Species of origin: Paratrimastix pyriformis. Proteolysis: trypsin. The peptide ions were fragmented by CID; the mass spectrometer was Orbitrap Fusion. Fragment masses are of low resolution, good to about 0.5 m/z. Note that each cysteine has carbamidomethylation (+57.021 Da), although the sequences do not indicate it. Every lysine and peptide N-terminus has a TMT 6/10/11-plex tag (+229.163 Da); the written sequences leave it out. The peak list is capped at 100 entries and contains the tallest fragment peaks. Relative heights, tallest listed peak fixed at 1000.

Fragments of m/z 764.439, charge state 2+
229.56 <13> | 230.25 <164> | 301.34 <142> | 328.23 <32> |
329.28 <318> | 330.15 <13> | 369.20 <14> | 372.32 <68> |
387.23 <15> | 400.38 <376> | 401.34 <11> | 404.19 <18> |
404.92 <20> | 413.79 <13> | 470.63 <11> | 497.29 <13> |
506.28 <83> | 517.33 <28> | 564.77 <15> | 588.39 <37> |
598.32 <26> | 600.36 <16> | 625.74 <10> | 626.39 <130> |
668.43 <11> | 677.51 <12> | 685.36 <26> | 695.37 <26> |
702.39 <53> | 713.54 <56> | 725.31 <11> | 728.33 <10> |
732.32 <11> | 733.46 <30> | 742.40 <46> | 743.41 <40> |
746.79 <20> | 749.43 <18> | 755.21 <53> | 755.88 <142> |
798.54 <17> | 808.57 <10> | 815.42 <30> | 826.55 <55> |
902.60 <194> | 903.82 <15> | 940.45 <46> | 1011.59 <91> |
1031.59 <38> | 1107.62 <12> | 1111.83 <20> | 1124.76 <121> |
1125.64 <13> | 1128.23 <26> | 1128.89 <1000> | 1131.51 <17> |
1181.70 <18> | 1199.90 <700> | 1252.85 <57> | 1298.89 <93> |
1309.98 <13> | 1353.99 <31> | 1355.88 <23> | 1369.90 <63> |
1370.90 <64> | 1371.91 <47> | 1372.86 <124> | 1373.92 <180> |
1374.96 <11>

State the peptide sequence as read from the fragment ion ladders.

The 2+ precursor ion, m/z 764.439, has neutral mass 1526.863 Da.

The y series is read from the C-terminus and starts from water plus a proton (19.018):
y? 517.33: +498.31 = an unresolved gap
y? 588.39: +71.06 = A
y? 702.39: +114.00 = N
y? 815.42: +113.03 = L/I
y? 902.60: +87.18 = S
y? 1031.59: +128.99 = E
y? 1128.89: +97.30 = P
y? 1199.90: +71.01 = A
Delta (MH+ - last y): 327.97 = V with the terminal +229.16

Series: b; read from: N-terminus; start: a proton (1.007):
b1 329.28: +328.27 = V with the terminal +229.16
b2 400.38: +71.10 = A
b4 626.39: +226.01 = a gap that could be E + P, or L/I + L/I
b5 713.54: +87.15 = S
b6 826.55: +113.01 = L/I
b7 940.45: +113.90 = N
b8 1011.59: +71.14 = A
b9 1124.76: +113.17 = L/I
b10 1252.85: +128.09 = Q
b11 1353.99: +101.14 = T
Whole peptide (MH+, less water) minus the last b ion: 155.87 = R

The match is VAPESLNALQTR (calculated mass 1526.862 Da). The masses do not tell L from I, so that choice is not read from the ladders.

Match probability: 99%
Fragment assignments: 301.34 a1 | 329.28 b1 | 372.32 a2 | 400.38 b2 | 401.34 b2 iso1 | 517.33 y4 | 588.39 y5 | 598.32 a4 | 626.39 b4 | 695.37 b5-18 | 702.39 y6 | 713.54 b5 | 815.42 y7 | 826.55 b6 | 902.60 y8 | 940.45 b7 | 1011.59 b8 | 1031.59 y9 | 1124.76 b9 | 1125.64 b9 iso1 | 1128.89 y10 | 1199.90 y11 | 1252.85 b10 | 1353.99 b11